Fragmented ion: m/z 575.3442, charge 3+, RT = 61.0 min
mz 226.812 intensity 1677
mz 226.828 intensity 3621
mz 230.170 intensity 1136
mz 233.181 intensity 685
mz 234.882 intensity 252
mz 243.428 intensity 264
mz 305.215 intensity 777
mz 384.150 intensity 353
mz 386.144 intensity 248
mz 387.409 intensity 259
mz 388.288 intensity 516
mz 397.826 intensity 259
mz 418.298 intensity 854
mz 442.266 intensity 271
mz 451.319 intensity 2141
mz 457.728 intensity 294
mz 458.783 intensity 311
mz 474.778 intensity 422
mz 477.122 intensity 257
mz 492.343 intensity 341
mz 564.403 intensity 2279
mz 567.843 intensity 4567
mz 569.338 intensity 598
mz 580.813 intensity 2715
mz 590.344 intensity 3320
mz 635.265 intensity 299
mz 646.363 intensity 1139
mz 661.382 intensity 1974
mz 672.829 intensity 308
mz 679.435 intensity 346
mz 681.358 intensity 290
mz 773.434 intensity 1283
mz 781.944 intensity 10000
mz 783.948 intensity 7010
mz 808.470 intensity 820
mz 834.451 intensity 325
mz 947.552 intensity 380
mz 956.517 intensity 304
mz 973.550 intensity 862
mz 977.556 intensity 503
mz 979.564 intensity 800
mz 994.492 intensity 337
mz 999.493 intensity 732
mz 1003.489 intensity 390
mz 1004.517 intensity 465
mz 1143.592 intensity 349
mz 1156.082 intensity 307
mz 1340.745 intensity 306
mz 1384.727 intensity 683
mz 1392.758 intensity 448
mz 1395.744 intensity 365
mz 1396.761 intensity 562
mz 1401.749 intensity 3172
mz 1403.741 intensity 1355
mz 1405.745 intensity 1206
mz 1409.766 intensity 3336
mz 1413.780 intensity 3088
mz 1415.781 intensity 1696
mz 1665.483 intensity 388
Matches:
1) [TMTpro]-LGDAVREDLK[TMTpro] [99%]
Monoisotopic mass: 1723.0125 Da | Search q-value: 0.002 | Protein match: Response regulatory domain-containing protein (Bd3751, Q6MH14) | Order not shown by the fragments: G2-D3, V5-R6
Annotated peaks: cleaved tag 305.22; b1 418.30; y1 451.32; b6^2 458.78; y2 564.40; y7^2 567.84; precursor-H2O^3 569.34; b8^2 580.81; b3 590.34; b4 661.38; y3 679.44; y4 808.47; y5-NH3 947.55; b8-NH3 1143.59

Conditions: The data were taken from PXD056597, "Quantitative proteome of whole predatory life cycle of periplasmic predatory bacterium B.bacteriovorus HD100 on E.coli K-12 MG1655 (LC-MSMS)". Taxonomy: Bdellovibrio bacteriovorus HD100. Cleavage enzyme: trypsin. MS/MS acquired on Orbitrap Fusion Lumos.